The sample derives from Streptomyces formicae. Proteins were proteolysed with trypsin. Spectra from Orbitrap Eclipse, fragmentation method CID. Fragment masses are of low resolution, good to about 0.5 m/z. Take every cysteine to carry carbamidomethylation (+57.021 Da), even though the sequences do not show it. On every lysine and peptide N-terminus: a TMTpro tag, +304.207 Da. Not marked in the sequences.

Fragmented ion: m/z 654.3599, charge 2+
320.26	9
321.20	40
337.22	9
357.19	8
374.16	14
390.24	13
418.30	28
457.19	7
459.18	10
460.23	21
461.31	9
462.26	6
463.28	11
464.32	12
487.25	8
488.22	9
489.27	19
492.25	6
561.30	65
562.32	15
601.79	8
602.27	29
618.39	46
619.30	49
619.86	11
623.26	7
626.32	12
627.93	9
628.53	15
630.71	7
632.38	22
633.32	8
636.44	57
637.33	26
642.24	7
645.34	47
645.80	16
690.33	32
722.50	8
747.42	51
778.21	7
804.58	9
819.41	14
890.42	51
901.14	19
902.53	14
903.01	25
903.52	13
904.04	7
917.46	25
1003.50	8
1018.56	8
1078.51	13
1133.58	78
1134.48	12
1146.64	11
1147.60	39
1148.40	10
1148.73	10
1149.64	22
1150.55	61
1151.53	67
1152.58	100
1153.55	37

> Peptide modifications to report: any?
Modifications to report: none.

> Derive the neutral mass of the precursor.
1306.705 Da, from (m/z − 1.00728) × 2.

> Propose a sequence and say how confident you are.
IAEEGLTDR
Estimated probability: 99%

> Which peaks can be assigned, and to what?
y5 561.30 | y6 +E 690.33 | y7 +E 819.41 | y8 +A 890.42 | b1 +I 418.30 | b2 +A 489.27 | b3 +E 618.39 | b4 +E 747.42 | b5 +G 804.58 | b6 +L 917.46 | b7 +T 1018.56 | b8 +D 1133.58 | y3-NH3 374.16 | y4-NH3 487.25 | a1 390.24 | precursor-H2O(2+) 645.34 | y5 13C 562.32 | b8 13C 1134.48

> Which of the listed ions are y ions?
y5, y6, y7 and y8.

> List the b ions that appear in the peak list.
b1, b2, b3, b4, b5, b6, b7 and b8.

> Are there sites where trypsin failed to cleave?
No.

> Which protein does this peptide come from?
Class I SAM-dependent methyltransferase (J4032_32590, A0ABY3WSF5), residues 243 to 251; the same sequence is also encoded elsewhere (other genes: 1).